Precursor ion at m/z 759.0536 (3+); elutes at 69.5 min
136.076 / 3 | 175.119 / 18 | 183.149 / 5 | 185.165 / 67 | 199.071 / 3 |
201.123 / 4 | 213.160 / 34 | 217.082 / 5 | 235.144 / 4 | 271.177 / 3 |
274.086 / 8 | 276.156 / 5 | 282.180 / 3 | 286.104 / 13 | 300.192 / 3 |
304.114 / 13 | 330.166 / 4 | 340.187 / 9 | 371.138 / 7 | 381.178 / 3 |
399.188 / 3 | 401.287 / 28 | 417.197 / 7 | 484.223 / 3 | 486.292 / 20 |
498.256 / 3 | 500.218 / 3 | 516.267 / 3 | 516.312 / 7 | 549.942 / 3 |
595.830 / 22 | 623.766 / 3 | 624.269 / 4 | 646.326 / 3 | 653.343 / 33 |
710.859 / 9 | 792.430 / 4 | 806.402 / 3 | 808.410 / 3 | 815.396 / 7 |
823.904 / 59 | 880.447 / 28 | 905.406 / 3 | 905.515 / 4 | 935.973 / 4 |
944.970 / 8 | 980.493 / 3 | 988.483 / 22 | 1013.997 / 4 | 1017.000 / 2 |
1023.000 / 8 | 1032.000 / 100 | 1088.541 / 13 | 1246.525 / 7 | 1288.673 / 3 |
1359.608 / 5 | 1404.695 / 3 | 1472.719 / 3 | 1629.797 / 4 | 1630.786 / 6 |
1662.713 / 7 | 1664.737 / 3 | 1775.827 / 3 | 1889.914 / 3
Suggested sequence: VLSSELPEDDRELFEDLLR, 99%
PTMs: none
Calculated monoisotopic mass: 2274.1380 Da
Mass error: +0.4 ppm
Intensity explained: 80%
Backbone bonds with an ion: 15 of 18
Observed mass: 2274.139 Da
Fragment matches: 175.119 is y1 +R, 401.287 is y3 +LL, 516.312 is y4 +D, 792.430 is y6 +FE, 905.515 is y7 +L, 595.830 is y9^2+ +RE, 653.343 is y10^2+ +D, 710.859 is y11^2+ +D, 823.904 is y13^2+ +PE, 880.447 is y14^2+ +L, 944.970 is y15^2+ +E, 988.483 is y16^2+ +S, 1032.000 is y17^2+ +S, 1088.541 is y18^2+ +L, 213.160 is b2 +VL, 300.192 is b3 +S, 516.267 is b5 +SE, 1630.786 is b14, 271.177 is y2-17, 815.396 is y13-17^2+, 1023.000 is y17-18^2+, 282.180 is b3-18, 498.256 is b5-18, 185.165 is a2, 199.071 is int SE-18, 201.123 is int LS, 217.082 is int SE, 286.104 is int SSE-18, 304.114 is int SSE, 330.166 is int SEL, 340.187 is int ELP, 417.197 is int LSSE

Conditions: The biological material was derived from Homo sapiens. The sample: clinical group: histologically normal; time: adult; material: monocytes; extract: basic reversed-phase peptide fractionation; method: basic reversed-phase fractionation, LTQ Orbitrap Elite; fraction: 10. Fragmentation: HCD.